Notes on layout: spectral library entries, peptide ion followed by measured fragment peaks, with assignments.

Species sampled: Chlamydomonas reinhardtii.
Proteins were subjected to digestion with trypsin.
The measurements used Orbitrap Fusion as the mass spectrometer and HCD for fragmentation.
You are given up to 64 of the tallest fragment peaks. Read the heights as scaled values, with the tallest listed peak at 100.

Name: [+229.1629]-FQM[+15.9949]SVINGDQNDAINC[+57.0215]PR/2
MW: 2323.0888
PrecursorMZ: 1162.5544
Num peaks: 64
125.614 3
125.670 5
125.682 2
138.055 3
168.066 2
173.466 4
204.087 4
230.171 15 intact tag
255.145 6 y2-NH3
272.172 7 y2
349.244 11 a1
377.239 14 b1
415.176 3 y3-NH3
420.283 2
432.201 3 y3
477.304 8 a2
505.298 14 b2
529.221 2 y4-NH3
546.247 5 y4
588.335 5 b3-CH4SO
621.357 2
647.374 2
652.330 2 b3
659.337 2 y5
675.369 9 b4-CH4SO
730.368 36 y6
739.365 4 b4
746.444 5
756.423 2
774.438 12 b5-CH4SO
810.440 2 a5
838.437 6 b5
845.404 3 y7
887.518 10 b6-CH4SO
951.518 5 b6
959.439 2 y8
1001.572 6
1013.434 2
1065.559 4 b7
1070.473 4 y9-NH3
1087.498 20 y9
1088.043 4
1095.038 2
1109.052 2
1121.575 4
1122.047 19
1130.087 2
1130.562 100 parent-CH4SO++
1131.539 50
1153.553 2 parent-H2O++
1154.054 6 parent-NH3++
1154.541 7
1173.608 10 b9-CH4SO
1202.530 2 y10
1237.589 3 b9
1238.620 2
1259.538 7 y11
1356.568 2 y12-NH3
1373.593 9 y12
1486.669 6 y13
1513.699 2
1530.735 3 b12-CH4SO
1531.739 3 b12-CH4SO 13C
1585.731 2 y14
Posterior probability: 99%

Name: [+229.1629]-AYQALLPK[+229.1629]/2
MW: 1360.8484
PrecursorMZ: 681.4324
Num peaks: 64
120.081 1
136.076 4 imm. Y
143.118 2
173.150 2
173.465 2
173.484 1
176.160 2
186.153 1
230.170 26 intact tag
248.181 1
254.151 1
273.212 8 a1
292.130 1 int YQ
301.209 20 b1
313.187 1 int QAL
316.200 2
318.214 2
363.167 2 int YQA
376.276 13 y1
386.261 1
436.275 5 a2
464.271 17 b2
472.326 4
473.329 100 y2
476.251 1 int YQAL
489.363 3
557.294 1
564.335 5 a3
568.401 1 y3-H2O
586.414 21 y3
591.331 2
592.330 24 b3
635.374 4 a4
652.423 1
662.369 2
663.368 31 b4
672.430 5 parent-H2O++
672.923 9 parent-NH3++
699.498 12 y4
732.413 2
739.453 1
748.457 6 a5
770.534 18 y5
775.452 3
776.452 56 b5
778.358 2
779.386 1
840.504 2
861.545 4 a6
873.507 1
877.440 1
881.572 4 y6-NH3
888.539 2
889.536 61 b6
898.595 8 y6
986.595 1 b7
1004.597 1
1061.661 10 y7
1132.688 5
1186.705 1
1189.711 1
1203.709 1
1204.729 20
1206.742 25
Posterior probability: 99%

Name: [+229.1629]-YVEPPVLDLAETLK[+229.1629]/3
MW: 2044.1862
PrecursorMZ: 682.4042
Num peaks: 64
173.477 23
183.112 4
199.180 4
211.143 4
229.117 7 int VE
230.169 15 intact tag
263.138 10
294.178 4
333.180 4
359.703 29
376.275 80 y1
394.743 6
407.729 11
408.230 32
425.240 7 int PVLD
443.766 6
456.255 31
457.762 18
458.270 10
489.360 42 y2
490.789 5
492.303 9 b2
493.298 4
498.802 6
505.318 19
512.798 19
514.305 10
522.292 38 int PPVLD
529.306 7
569.345 5
571.818 9
590.409 49 y3
620.339 6
621.346 96 b3
665.349 70
689.405 7
700.415 15
701.439 16 y4-H2O
718.397 29 b4
719.453 59 y4
747.454 4
772.478 10 y5-H2O
778.432 32
788.470 7
790.487 37 y5
813.450 7
814.452 100
886.535 9
891.519 34
903.560 5
914.519 51 b6
970.570 5
1000.591 4 y7-H2O
1004.595 18
1007.547 4
1018.590 7 y7
1024.588 30
1027.609 11 b7
1083.667 5
1137.673 12
1142.628 54 b8
1250.757 6
1255.712 5 b9
1931.240 5
Posterior probability: 99%

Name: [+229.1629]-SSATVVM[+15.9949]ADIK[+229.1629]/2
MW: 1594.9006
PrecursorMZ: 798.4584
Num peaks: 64
173.465 3
173.484 1
175.119 2
230.171 10 intact tag
248.181 1
317.204 2 b1
339.162 1
376.279 8 y1
404.234 1 b2
444.052 1
475.272 3 b3
489.361 15 y2
536.344 5
536.844 6
548.327 1 a4
576.319 7 b4
604.384 2 y3
647.396 3 a5
651.290 1
675.392 9 b5
683.311 1
728.445 1
738.367 2
744.432 3
746.461 6 a6
750.402 2
757.458 3
758.468 7
762.364 2
765.957 8
766.460 100 parent-CH4SO++
774.459 8 b6
789.453 5 parent-H2O++
789.940 2 parent-NH3++
790.946 2
800.497 1
822.459 1 y5
851.440 2
852.457 1
857.528 7 y6-CH4SO
893.990 1
921.514 3 y6
927.543 1
928.533 1 b8-CH4SO
956.594 2 y7-CH4SO
998.571 1
1043.561 9 b9-CH4SO
1050.594 1
1057.643 2 y8-CH4SO
1078.576 1
1107.553 5 b9
1110.046 1
1129.661 1
1156.640 2 b10-CH4SO
1215.746 1
1302.745 2
1374.792 6
1376.803 6
1377.794 6
1438.774 3
1440.755 2
1441.782 3
1498.772 1
1546.700 1
Posterior probability: 99%

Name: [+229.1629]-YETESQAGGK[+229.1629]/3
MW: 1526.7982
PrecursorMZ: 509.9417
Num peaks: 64
101.071 8 imm. Q
102.055 10 imm. E
105.065 4
110.071 4
115.086 4
173.477 16
175.119 5
181.061 4
198.087 5 int SQ-H2O
212.102 5
213.087 3
216.097 9 int SQ
217.152 3 y2++
226.118 4
230.114 3
230.171 21 intact tag
248.182 6
315.676 6
365.241 4 a1
367.682 6
376.276 31 y1
393.233 4 b1
411.195 4
419.711 3
420.208 5
433.299 29 y2
461.239 3
477.321 4
478.317 3
483.317 4
487.289 5
490.320 100 y3
491.248 15
499.266 5
501.310 3
522.276 23 b2
539.333 4
544.313 3
561.357 53 y4
578.340 9
579.314 4
595.329 3 a3
605.313 24 b3-H2O
623.323 27 b3
630.347 3
672.388 10 y5-NH3
677.404 7
687.326 4
689.404 3
717.370 3
724.374 10 a4
734.360 6 b4-H2O
752.367 61 b4
790.479 5
800.394 3
811.416 3
821.390 20 b5-H2O
839.400 19 b5
856.425 5
864.481 6
865.495 6
939.458 5 a6
949.456 3 b6-H2O
967.460 8 b6
Posterior probability: 99%

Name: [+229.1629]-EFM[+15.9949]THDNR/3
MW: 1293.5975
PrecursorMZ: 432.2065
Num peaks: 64
110.071 59 imm. H
112.087 7 imm. R-NH3
120.081 25 imm. F
157.134 8
158.092 6 y1-NH3
175.119 26 y1
187.108 23
230.171 23 intact tag
248.181 6
253.094 10 int HD
271.128 44 y4++
272.135 18 y2-NH3
273.213 5
289.162 100 y2
321.650 8 y5++
322.685 5
331.218 15 a1
331.688 6
359.213 64 b1
376.278 12
387.161 5 y3-NH3
396.203 6
400.746 82
404.189 62 y3
404.871 9
410.211 5
410.546 5
410.875 43 parent-CH4SO+++
426.202 5 parent-H2O+++
447.267 5
471.731 13
478.287 49 a2
491.305 7
506.283 90 b2
516.303 5
517.301 8
524.225 5 y4-NH3
527.305 7
541.249 54 y4
561.330 8
569.352 6
569.854 8
589.319 44 b3-CH4SO
592.353 5
607.334 12
618.351 9
619.356 11
624.290 5 y5-H2O
626.378 5
642.295 26 y5
643.282 8
645.365 6
646.349 13
653.320 13 b3
658.365 5
662.374 12
672.358 15
675.371 10
676.373 23
679.385 12
690.367 28 b4-CH4SO
725.336 9 y6-CH4SO
726.357 5
872.409 6
Posterior probability: 99%